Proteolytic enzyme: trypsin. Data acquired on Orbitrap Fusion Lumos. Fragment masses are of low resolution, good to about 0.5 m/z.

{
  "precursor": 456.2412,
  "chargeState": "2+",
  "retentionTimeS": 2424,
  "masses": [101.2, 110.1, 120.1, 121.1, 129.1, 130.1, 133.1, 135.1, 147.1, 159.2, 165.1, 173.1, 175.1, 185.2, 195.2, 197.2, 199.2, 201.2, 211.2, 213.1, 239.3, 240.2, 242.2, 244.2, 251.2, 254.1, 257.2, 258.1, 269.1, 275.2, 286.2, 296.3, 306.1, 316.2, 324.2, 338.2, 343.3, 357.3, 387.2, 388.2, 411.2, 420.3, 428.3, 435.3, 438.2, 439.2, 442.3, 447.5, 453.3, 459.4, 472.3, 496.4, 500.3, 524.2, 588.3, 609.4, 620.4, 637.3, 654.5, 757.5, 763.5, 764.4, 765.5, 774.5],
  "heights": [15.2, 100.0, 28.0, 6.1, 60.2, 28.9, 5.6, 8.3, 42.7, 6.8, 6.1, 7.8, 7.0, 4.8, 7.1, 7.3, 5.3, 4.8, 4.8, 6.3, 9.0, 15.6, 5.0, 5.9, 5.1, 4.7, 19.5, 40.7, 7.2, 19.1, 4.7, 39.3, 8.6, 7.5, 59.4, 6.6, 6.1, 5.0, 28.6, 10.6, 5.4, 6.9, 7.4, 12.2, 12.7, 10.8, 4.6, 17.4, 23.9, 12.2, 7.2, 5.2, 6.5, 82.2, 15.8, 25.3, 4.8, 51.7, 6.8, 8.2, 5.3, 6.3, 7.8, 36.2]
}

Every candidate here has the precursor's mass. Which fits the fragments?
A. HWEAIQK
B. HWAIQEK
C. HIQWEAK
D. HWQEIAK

A (HWEAIQK). The b and y ion matches total 11 for A, 5 for B, 4 for C and 5 for D.

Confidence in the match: near certain, 99%
Assigned peaks:
147.1 y1
275.2 y2
388.2 y3
459.4 y4
588.3 y5
774.5 y6
324.2 b2
453.3 b3
524.2 b4
637.3 b5
765.5 b6
129.1 y1-18
257.2 y2-18
258.1 y2-17
442.3 y4-17
757.5 y6-17
306.1 b2-18
435.3 b3-18
296.3 a2
609.4 a5
447.5 precursor-18^2+
159.2 imm(W)